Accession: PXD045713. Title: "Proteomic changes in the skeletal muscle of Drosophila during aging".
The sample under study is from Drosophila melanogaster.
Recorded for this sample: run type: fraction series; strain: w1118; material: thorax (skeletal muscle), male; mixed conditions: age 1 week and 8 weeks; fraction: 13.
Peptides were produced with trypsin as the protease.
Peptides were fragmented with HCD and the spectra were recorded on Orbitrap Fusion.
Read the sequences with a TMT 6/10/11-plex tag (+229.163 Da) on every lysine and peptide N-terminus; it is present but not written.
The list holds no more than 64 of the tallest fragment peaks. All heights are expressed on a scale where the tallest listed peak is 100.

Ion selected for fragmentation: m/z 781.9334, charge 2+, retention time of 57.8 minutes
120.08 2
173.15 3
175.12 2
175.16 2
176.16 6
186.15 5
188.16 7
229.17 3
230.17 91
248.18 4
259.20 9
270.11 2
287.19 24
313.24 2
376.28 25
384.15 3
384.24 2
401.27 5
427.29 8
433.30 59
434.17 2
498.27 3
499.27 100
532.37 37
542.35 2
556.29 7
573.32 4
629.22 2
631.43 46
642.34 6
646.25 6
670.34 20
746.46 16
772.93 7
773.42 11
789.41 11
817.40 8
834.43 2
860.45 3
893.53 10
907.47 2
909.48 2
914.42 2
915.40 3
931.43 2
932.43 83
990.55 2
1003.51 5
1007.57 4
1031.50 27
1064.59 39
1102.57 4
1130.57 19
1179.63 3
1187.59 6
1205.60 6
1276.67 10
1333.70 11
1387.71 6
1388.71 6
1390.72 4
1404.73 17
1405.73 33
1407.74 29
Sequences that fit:
- GPDGNFDVVGK (confident, 99%)
Modified residues: only the fixed ones
Molecular formula: C64[13C]8H113N15[15N]2O21
Theoretical neutral mass: 1561.8506 Da
Error: +1.1 ppm
Intensity explained: 80%
Bond coverage: 10 of 10
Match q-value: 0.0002
Order not fixed by the main ion series: none
Labelled peaks: b3 at 499.27, intact tag at 230.17, b7 at 932.43, y2 at 433.30, y4 at 631.43, y8 at 1064.59, y3 at 532.37, b8 at 1031.50, y1 at 376.28, b1 at 287.19, b5 at 670.34, b9 at 1130.57, y5 at 746.46, a6 at 789.41, precursor-NH3^2 at 773.42, y6 at 893.53, y10 at 1276.67, a1 at 259.20, b6 at 817.40, b4 at 556.29, precursor-H2O^2 at 772.93, b10 at 1187.59, a5 at 642.34, int. PDGNFD at 646.25, a8 at 1003.51, a9 at 1102.57, y7 at 1007.57, int. PDGN at 384.15, b7-NH3 at 915.40, y9 at 1179.63, int. DGNF at 434.17, b7-H2O at 914.42, int. PDG at 270.11, b2 at 384.24, immonium F at 120.08, y7-NH3 at 990.55